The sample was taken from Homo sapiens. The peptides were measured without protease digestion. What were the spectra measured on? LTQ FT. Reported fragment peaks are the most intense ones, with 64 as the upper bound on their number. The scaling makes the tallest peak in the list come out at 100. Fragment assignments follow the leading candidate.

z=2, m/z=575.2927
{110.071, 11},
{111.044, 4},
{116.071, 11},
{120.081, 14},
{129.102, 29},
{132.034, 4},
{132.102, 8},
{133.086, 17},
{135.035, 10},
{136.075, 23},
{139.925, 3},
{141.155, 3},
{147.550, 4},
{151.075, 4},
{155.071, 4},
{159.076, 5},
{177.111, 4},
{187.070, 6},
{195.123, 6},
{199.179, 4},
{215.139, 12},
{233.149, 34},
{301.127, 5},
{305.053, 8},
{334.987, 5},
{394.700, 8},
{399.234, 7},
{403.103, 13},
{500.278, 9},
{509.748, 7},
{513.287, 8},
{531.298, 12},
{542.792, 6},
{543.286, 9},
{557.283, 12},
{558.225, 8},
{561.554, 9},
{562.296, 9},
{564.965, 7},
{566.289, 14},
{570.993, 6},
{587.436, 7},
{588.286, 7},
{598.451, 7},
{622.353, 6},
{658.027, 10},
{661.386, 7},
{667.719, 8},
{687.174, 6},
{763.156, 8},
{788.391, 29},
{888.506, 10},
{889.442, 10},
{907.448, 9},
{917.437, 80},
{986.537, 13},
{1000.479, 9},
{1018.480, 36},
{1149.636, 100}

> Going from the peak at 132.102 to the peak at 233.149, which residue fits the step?
Gap 101.047: threonine (T), residue mass 101.048.

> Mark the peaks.
y1 = 132.102, y2 = 233.149, y5 = 588.286, y7 = 907.448, b3 = 399.234, b4 = 562.296, b6 = 788.391, b6(2+) = 394.700, b7 = 917.437, b8 = 1018.480, b8(2+) = 509.748, y7-H2O = 889.442, b8-H2O = 1000.479, a2 = 215.139, prec-H2O(2+) = 566.289, imm(Y) = 136.075

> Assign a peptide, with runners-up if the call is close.
IERYPEETL
P(correct): 99%
Close rivals: nothing close

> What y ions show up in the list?
y1, y2, y5 and y7.

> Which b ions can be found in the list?
b3, b4, b6, b7 and b8.

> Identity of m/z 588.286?
Ion: y5. m/z: 588.286. Corresponds to the last 5 residues (PEETL), charge 1+.